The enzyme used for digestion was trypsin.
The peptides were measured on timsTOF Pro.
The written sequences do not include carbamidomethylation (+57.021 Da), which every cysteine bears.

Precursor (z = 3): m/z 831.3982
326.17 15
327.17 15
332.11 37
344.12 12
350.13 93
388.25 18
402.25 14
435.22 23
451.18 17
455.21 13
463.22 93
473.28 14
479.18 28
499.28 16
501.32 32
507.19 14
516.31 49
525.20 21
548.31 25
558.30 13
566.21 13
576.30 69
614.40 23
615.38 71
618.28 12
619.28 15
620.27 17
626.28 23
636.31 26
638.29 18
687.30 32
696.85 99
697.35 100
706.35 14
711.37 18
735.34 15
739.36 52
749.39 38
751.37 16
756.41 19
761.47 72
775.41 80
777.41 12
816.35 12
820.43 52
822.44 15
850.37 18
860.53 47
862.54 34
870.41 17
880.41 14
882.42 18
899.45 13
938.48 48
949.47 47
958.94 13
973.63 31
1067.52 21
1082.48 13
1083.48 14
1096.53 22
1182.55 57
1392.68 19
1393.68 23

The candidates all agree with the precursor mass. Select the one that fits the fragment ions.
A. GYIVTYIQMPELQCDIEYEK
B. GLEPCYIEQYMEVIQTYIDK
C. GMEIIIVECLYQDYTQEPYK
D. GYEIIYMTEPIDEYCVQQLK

Answer: D
Matches among the b and y ions: 1 for A, 0 for B, 0 for C and 15 for D.

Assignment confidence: very high, 99%
Peak identities: {"388.25": "y3+ +QLK", "516.31": "y4+ +Q", "615.38": "y5+ +V", "775.41": "y6+ +C", "938.48": "y7+ +Y", "1067.52": "y8+ +E", "1182.55": "y9+ +D", "1392.68": "y11+ +PI", "696.85": "y11++", "958.94": "y15++", "350.13": "b3+ +GYE", "463.22": "b4+ +I", "576.30": "b5+ +I", "739.36": "b6+ +Y", "870.41": "b7+ +M", "499.28": "y4-NH3+", "558.30": "b5-H2O+", "1082.48": "b9-H2O+", "435.22": "a4+", "711.37": "a6+", "326.17": "internal PID", "455.21": "internal EPID", "525.20": "internal YMTE", "618.28": "internal PIDEY", "697.35": "y11++ isotope", "1083.48": "b9-H2O+ isotope", "1393.68": "y11+ isotope"}